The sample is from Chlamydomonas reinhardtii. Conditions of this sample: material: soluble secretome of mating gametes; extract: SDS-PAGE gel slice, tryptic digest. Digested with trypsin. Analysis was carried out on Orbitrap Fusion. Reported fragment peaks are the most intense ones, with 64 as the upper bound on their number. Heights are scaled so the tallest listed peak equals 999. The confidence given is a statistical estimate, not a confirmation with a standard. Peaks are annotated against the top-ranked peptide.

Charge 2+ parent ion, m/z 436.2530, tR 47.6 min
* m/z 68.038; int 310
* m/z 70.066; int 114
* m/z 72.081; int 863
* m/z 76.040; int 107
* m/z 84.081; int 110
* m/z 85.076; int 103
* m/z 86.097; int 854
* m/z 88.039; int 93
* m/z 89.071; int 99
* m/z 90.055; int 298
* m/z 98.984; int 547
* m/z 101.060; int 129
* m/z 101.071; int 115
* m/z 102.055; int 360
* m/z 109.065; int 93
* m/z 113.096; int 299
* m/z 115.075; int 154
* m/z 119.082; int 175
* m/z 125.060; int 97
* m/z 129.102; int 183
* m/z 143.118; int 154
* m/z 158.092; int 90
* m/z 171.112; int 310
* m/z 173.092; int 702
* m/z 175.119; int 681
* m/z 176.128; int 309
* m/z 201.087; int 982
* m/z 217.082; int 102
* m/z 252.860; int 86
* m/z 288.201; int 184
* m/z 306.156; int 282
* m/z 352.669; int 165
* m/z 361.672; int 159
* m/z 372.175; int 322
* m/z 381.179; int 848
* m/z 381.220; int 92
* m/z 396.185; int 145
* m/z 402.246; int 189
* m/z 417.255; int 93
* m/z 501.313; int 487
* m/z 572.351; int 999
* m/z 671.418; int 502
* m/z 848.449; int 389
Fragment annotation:
imm(V) 72.081
imm(L/I) 86.097
imm(E) 102.055
internal VA-CO 143.118
y1-NH3 158.092
internal VA 171.112
a2 173.092
y1 175.119
b2 201.087
y3 402.246
y4 501.313
y5 572.351
y6 671.418
Suggested sequence: AEVAVLNR, probability 0.95
Theoretical neutral mass: 870.4923 Da | Precursor mass error: -1.0 ppm | Matched intensity: 54% | Source protein: Fibrocystin-L (CHLRE_07g340450v5, A0A2K3DKH4) | Species: Chlamydomonas reinhardtii | Neutral mass: 870.491 Da | Order taken from the database: A1-E2, L6-N7